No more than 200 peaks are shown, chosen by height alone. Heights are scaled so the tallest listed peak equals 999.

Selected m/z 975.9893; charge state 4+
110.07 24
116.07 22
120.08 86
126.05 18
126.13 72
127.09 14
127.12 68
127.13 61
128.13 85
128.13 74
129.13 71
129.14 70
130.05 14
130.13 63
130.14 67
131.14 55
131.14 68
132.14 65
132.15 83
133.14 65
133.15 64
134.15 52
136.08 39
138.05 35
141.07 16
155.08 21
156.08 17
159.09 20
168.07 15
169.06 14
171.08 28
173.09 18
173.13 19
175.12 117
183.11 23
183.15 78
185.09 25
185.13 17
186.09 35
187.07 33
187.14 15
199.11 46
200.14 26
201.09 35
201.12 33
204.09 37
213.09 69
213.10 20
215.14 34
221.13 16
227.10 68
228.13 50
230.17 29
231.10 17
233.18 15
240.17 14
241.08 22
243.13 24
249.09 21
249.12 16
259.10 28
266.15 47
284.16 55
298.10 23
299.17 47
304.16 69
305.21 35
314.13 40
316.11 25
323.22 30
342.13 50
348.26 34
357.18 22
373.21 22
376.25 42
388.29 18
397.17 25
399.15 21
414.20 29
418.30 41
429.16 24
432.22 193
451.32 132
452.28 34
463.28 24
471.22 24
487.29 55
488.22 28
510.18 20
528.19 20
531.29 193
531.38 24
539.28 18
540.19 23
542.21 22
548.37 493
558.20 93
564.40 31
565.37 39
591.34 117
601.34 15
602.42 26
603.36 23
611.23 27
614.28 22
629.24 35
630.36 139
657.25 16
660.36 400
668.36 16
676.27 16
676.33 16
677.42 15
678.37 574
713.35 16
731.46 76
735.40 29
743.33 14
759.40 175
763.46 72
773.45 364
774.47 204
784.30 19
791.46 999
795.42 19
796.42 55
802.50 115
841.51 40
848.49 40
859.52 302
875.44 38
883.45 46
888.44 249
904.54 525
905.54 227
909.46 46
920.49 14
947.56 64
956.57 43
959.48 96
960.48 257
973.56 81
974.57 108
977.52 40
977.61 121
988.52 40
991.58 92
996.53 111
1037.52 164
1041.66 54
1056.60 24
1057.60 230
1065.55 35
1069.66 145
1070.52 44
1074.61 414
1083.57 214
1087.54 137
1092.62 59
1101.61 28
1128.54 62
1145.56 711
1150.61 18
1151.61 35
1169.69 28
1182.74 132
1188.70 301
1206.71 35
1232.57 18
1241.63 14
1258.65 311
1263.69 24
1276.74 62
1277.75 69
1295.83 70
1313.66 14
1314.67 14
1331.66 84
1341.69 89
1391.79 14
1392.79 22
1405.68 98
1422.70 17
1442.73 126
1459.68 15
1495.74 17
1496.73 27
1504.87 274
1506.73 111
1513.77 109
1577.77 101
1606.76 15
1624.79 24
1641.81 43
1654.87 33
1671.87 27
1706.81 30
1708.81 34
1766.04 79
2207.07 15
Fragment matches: immonium F (120.08), tag reporter (126.13), tag reporter (127.12), tag reporter (127.13), tag reporter (128.13), tag reporter (128.13), tag reporter (129.13), tag reporter (129.14), tag reporter (130.13), tag reporter (130.14), tag reporter (131.14), tag reporter (131.14), tag reporter (132.14), tag reporter (132.15), tag reporter (133.14), tag reporter (133.15), tag reporter (134.15), AT-H2O internal (155.08), EG-H2O internal (169.06), AT internal (173.09), SI-CO internal (173.13), y1 (175.12), SI-H2O internal (183.11), LA internal (185.13), AN internal (186.09), EG internal (187.07), TL-CO internal (187.14), NL-CO internal (200.14), EA internal (201.09), SI internal (201.12), ET-H2O internal (213.09), TL internal (215.14), TF-CO internal (221.13), NL internal (228.13), ET internal (231.10), LE internal (243.13), TM(ox) internal (249.09), TF internal (249.12), EGE-H2O internal (298.10), LAN internal (299.17), y2 (304.16), whole tag (305.21), EGE internal (316.11), a1 (348.26), NLE internal (357.18), STLA internal (373.21), b1 (376.25), NLEG internal (414.20), y3 (432.22), b2 (463.28), y4 (531.29), b4 (591.34), y5 (630.36), b5-H2O (660.36), b5 (678.37), y6 (759.40), a6 (763.46), b6-H2O (773.45), b6 (791.46), y7 (888.44), b7 (904.54), b7 M+1 (905.54), y8 (959.48), b8-H2O (973.56), b8 (991.58), y9-NH3 (1070.52), b9-H2O (1074.61), y9 (1087.54), b9 (1092.62), b11 (1276.74), b11 M+1 (1277.75), y15-CH4SO (1641.81)
Sequences that fit: {"(tmtpro)-ASGASILSTLANLEGEETFEATM(ox)LGQAEEVVQER": "very high, 99%"}
Modifications: a TMTpro tag on the N-terminus and oxidation on M23; Chemical formula: C159[13C]7H271N41[15N]2O62S; Calculated mass: 3899.9271 Da; Explained intensity: 48%; Backbone bonds with an ion: 18 of 33; Protein: T-complex protein 1 subunit alpha (Tcp1, P28480); Protein positions: 322-355; Taxon: Rattus norvegicus; Neutral mass: 3899.928 Da; Residues whose order the peaks leave open: G3-A4, L10-A11, N12-G25

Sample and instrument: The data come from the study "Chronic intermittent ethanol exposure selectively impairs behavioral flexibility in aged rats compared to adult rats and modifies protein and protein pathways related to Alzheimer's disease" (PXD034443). Sample from Rattus norvegicus. Sample details: material: hippocampus; time: young adult (8 weeks old at start); tmt mix: ethanol gavage and water gavage rats; fraction: 20. Proteins were digested with trypsin. Source instrument: Q Exactive HF.